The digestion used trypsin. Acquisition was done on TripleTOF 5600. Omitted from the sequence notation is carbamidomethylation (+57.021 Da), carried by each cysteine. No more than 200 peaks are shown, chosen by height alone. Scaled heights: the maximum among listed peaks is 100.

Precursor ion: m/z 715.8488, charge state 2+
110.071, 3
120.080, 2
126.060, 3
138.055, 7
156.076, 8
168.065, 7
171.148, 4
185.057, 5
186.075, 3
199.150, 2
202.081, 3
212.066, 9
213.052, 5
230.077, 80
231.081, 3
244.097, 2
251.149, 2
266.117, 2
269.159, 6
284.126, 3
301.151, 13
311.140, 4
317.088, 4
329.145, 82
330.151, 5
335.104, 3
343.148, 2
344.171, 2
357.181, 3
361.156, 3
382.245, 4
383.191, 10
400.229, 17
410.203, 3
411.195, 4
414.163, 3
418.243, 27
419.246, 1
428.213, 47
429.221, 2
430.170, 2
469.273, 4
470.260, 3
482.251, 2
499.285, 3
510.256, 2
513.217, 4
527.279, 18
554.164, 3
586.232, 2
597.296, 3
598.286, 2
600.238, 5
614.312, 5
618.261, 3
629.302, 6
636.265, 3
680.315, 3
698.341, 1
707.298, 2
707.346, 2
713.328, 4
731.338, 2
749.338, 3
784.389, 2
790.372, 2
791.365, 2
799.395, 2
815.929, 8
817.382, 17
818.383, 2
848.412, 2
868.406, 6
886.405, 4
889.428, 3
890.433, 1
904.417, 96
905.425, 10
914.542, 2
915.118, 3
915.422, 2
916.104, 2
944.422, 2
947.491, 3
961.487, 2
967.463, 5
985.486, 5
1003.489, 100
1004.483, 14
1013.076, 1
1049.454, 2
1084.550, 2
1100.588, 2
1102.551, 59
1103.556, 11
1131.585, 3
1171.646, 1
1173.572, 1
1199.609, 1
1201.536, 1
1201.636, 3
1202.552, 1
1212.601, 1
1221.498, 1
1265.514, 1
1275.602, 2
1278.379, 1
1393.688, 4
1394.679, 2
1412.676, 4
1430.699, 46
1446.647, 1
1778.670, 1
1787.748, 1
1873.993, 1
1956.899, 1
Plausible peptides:
1) DNVVVSTSCSLLH, 0.99
Formula: C59H99N17O22S
Calculated mass: 1429.6871 Da
Cleavages seen: 10 of 12
Specificity: one end was not made by the enzyme
Order taken from the database: D1-N2, T7-S8
Peak labels:
110.071: imm(H)
156.076: y1
202.081: a2
212.066: b2-H2O
213.052: b2-NH3
230.077: b2
231.081: b2 isotope
251.149: y2-H2O
269.159: y2
301.151: a3
329.145: b3
330.151: b3 isotope
382.245: y3
410.203: b4-H2O
428.213: b4
429.221: b4 isotope
469.273: y4
499.285: a5
510.256: b5-NH3
527.279: b5
597.296: b6-NH3
614.312: b6
629.302: y5
698.341: b7-NH3
707.346: prec-NH3 2+
784.389: b8-H2O
817.382: y7
818.383: y7 isotope
886.405: y8-H2O
904.417: y8
905.425: y8 isotope
944.422: b9-H2O
985.486: y9-H2O
1003.489: y9
1004.483: y9 isotope
1049.454: b10
1084.550: y10-H2O
1102.551: y10
1103.556: y10 isotope
1201.636: y11
1275.602: b12